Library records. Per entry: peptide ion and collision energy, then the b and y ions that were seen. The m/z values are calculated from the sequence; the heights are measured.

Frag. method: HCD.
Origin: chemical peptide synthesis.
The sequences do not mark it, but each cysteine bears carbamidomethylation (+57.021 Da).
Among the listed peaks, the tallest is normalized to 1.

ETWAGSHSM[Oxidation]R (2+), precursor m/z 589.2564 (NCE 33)
175.1190; 0.120 = y1+
231.0975; 0.120 = b2+
345.6530; 0.100 = y6++
381.1716; 0.350 = y7++
409.1864; 0.230 = y3+
417.1768; 0.090 = b3+
474.2112; 0.400 = y8++
524.7351; 0.100 = y9++
546.2453; 0.160 = y4+
633.2773; 0.110 = y5+
690.2988; 1.000 = y6+
761.3359; 0.770 = y7+
947.4152; 0.220 = y8+

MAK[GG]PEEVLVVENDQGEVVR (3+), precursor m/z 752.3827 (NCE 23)
175.1190; 0.280 = y1+
274.1874; 0.150 = y2+
373.2558; 0.160 = y3+
445.2228; 0.470 = b3+
450.2182; 0.200 = b7++
502.2984; 0.110 = y4+
506.7602; 0.760 = b8++
523.2491; 0.070 = y9++
556.2944; 0.710 = b9++
559.3198; 0.350 = y5+
572.7833; 0.260 = y10++
605.8287; 0.190 = b10++
622.3175; 0.100 = y11++
670.3500; 0.170 = b11++
678.8595; 0.150 = y12++
687.3784; 0.200 = y6+
802.4053; 0.360 = y7+
899.4291; 0.700 = b7+
905.9627; 0.090 = y16++
916.4483; 0.740 = y8+
991.4804; 0.110 = b17++
1012.5132; 0.800 = b8+
1045.4908; 1.000 = y9+
1111.5817; 0.500 = b9+
1144.5593; 0.740 = y10+
1210.6500; 0.170 = b10+
1243.6277; 0.260 = y11+

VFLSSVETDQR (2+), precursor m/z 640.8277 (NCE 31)
175.1190; 0.040 = y1+
247.1441; 0.850 = b2+
303.1775; 0.450 = y2+
360.2282; 0.110 = b3+
418.2045; 0.050 = y3+
447.2602; 0.040 = b4+
517.7593; 0.020 = y9++
519.2521; 0.140 = y4+
534.2922; 0.010 = b5+
591.2935; 0.010 = y10++
648.2947; 0.340 = y5+
747.3632; 0.220 = y6+
834.3952; 0.420 = y7+
921.4272; 1.000 = y8+
1034.5112; 0.710 = y9+
1181.5797; 0.070 = y10+

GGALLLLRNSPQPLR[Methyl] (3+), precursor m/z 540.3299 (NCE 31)
186.0873; 0.150 = b3+
189.1346; 0.050 = y1+
299.1714; 0.140 = b4+
312.6950; 0.020 = y5++
399.2714; 0.070 = y3+
412.2554; 0.070 = b5+
491.2831; 0.080 = y8++
525.3395; 0.010 = b6+
547.8251; 0.270 = y9++
604.3671; 0.700 = y10++
624.3828; 0.090 = y5+
660.9092; 1.000 = y11++
717.4512; 0.250 = y12++
752.9697; 0.050 = y13++
825.4577; 0.020 = y7+

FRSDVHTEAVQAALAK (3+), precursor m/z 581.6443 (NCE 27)
147.1128; 0.219 = y1+
218.1499; 0.293 = y2+
331.2340; 0.122 = y3+
371.6852; 0.512 = b6++
402.2711; 0.073 = y4+
422.2090; 0.415 = b7++
473.3082; 0.098 = y5+
486.7303; 0.488 = b8++
501.2849; 0.073 = y10++
506.2358; 1.000 = b4+
522.2489; 0.561 = b9++
569.8144; 0.195 = y11++
571.7831; 0.268 = b10++
601.3668; 0.268 = y6+
605.3042; 0.342 = b5+
619.3486; 0.634 = y12++
635.8124; 0.366 = b11++
671.3309; 0.708 = b12++
700.4352; 0.244 = y7+
706.8495; 0.780 = b13++
720.3781; 0.024 = y14++
742.3631; 0.268 = b6+
763.3915; 0.195 = b14++
771.4723; 0.390 = y8+
798.9101; 0.098 = b15++
900.5149; 0.293 = y9+
1001.5626; 0.439 = y10+
1142.5588; 0.049 = b10+

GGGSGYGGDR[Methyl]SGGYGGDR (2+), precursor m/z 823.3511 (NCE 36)
115.0502; 0.050 = b2+
172.0717; 0.080 = b3+
175.1190; 0.620 = y1+
259.1037; 0.070 = b4+
290.1459; 0.020 = y2+
316.1252; 0.090 = b5+
347.1674; 0.020 = y3+
469.7256; 1.000 = y9++
479.1885; 0.040 = b6+
527.2390; 0.040 = y10++
555.7498; 0.020 = y11++
567.2521; 0.050 = y5+
584.2605; 0.070 = y12++
624.2736; 0.070 = y6+
665.7922; 0.060 = y13++
681.2951; 0.180 = y7+
694.3029; 0.110 = y14++
708.2584; 0.060 = b9+
737.8189; 0.050 = y15++
766.3297; 0.070 = y16++
768.3271; 0.340 = y8+
794.8404; 0.020 = y17++
878.3751; 0.040 = b10+
938.4438; 0.020 = y9+
1022.4286; 0.050 = b12+
1079.4501; 0.080 = b13+
1242.5134; 0.060 = b14+
1299.5349; 0.050 = b15+
1356.5563; 0.050 = b16+
1471.5833; 0.280 = b17+

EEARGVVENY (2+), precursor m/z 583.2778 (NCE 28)
182.0812; 0.500 = y1+
259.0925; 0.060 = b2+
296.1241; 0.420 = y2+
321.6639; 0.020 = b6++
371.1981; 0.030 = b7++
425.1667; 0.070 = y3+
435.7194; 0.060 = b8++
486.2307; 0.050 = b4+
492.7409; 0.040 = b9++
524.2351; 0.040 = y4+
543.2521; 0.020 = b5+
642.3206; 0.370 = b6+
741.3890; 0.750 = b7+
836.4261; 0.030 = y7+
870.4316; 1.000 = b8+
907.4632; 0.100 = y8+
984.4745; 0.490 = b9+

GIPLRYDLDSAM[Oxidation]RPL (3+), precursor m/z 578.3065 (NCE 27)
132.1019; 0.020 = y1+
171.1128; 0.160 = b2+
229.1547; 0.040 = y2+
266.6492; 0.010 = y4++
302.1678; 0.050 = y5++
345.6838; 0.090 = y6++
385.2558; 0.050 = y3+
403.1973; 0.030 = y7++
522.2797; 0.180 = b9++
532.2912; 0.180 = y4+
603.3283; 0.100 = y5+
676.8350; 0.030 = y11++
690.3604; 0.140 = y6+
733.3770; 0.060 = y12++
781.9034; 1.000 = y13++
805.3873; 0.070 = y7+
815.4410; 0.020 = b7+
918.4713; 0.020 = y8+
1043.5520; 0.010 = b9+

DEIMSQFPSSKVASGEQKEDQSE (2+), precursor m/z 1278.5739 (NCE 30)
245.0768; 0.412 = b2+
358.1609; 1.000 = b3+
489.2014; 0.412 = b4+
576.2334; 0.235 = b5+
704.2920; 0.294 = b6+
735.3156; 0.294 = y6+
851.3604; 0.529 = b7+
853.3974; 0.294 = y16++
863.3741; 0.177 = y7+
926.9316; 0.294 = y17++
990.9609; 0.059 = y18++
1034.4769; 0.353 = y19++
1039.9886; 0.294 = b19++
1049.4382; 0.177 = y9+
1097.5021; 0.529 = b20++
1099.9972; 0.294 = y20++
1136.4702; 0.235 = y10+
1156.5392; 0.177 = y21++
1161.5314; 0.235 = b21++
1205.0474; 0.177 = b22++
1207.5073; 0.294 = y11+
1306.5757; 0.118 = y12+
1349.6406; 0.177 = b12+
1420.6777; 0.059 = b13+

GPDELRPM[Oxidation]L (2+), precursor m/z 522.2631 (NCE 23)
132.1019; 0.040 = y1+
155.0815; 0.370 = b2+
270.1085; 0.520 = b3+
279.1373; 0.030 = y2+
376.1901; 1.000 = y3+
383.1981; 0.020 = b7++
399.1510; 0.470 = b4+
445.2260; 0.050 = y7++
456.7158; 0.460 = b8++
493.7524; 0.600 = y8++
512.2351; 0.300 = b5+
532.2912; 0.900 = y4+
645.3752; 0.960 = y5+
668.3362; 0.970 = b6+
765.3890; 0.020 = b7+
774.4178; 0.500 = y6+
889.4448; 0.980 = y7+
912.4244; 0.060 = b8+

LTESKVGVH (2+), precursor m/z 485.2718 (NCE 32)
156.0768; 0.930 = y1+
215.1390; 0.390 = b2+
255.1452; 0.050 = y2+
312.1666; 0.340 = y3+
313.6847; 0.090 = y6++
378.2060; 0.150 = y7++
411.2350; 0.370 = y4+
428.7298; 0.840 = y8++
539.3300; 0.190 = y5+
626.3621; 0.730 = y6+
658.3770; 0.050 = b6+
715.3985; 0.060 = b7+
755.4046; 1.000 = y7+
814.4669; 0.100 = b8+
856.4523; 0.630 = y8+

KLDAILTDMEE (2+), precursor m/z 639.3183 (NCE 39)
148.0604; 1.000 = y1+
242.1863; 0.067 = b2+
277.1030; 0.122 = y2+
357.2133; 0.200 = b3+
408.1435; 0.044 = y3+
428.2504; 0.200 = b4+
541.3344; 0.678 = b5+
654.4185; 0.267 = b6+
755.4662; 0.078 = b7+
870.4931; 0.656 = b8+
1001.5336; 0.067 = b9+